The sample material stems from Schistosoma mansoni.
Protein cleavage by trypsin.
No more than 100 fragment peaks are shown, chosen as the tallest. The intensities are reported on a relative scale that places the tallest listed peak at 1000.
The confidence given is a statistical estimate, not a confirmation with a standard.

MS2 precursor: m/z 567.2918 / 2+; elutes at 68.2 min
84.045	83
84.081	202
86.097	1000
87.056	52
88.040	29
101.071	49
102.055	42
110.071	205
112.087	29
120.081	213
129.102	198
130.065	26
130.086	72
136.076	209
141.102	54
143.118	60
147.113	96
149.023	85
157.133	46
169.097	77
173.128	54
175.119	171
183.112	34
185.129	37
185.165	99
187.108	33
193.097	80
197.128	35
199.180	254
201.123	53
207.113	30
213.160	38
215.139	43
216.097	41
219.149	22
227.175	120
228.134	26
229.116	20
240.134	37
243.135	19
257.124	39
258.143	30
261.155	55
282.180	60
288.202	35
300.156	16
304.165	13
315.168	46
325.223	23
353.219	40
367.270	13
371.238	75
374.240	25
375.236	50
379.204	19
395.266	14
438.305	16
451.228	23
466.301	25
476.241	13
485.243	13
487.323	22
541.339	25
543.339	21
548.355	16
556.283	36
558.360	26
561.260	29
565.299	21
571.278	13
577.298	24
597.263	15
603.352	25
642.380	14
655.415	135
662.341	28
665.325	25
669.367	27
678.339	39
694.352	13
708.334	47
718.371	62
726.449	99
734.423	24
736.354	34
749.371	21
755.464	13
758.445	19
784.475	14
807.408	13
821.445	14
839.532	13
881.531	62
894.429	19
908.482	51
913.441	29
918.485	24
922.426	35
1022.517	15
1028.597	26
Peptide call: TNTVDLDSLR
Certainty: 85%
Other contenders: NLTSDLDSLR, probability 15%
Calculated monoisotopic mass: 1132.5724 Da; Precursor mass error: -3.0 ppm; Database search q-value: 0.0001; Precursor neutral mass: 1132.569 Da
Ion assignments, assuming the first:
86.097,imm L/I
87.056,imm N
88.040,imm D
112.087,imm R-NH3
175.119,y1
216.097,b2
288.202,y2
315.168,int(NTV)
375.236,y3
451.228,y8-NH3++
603.352,y5
718.371,y6
918.485,y8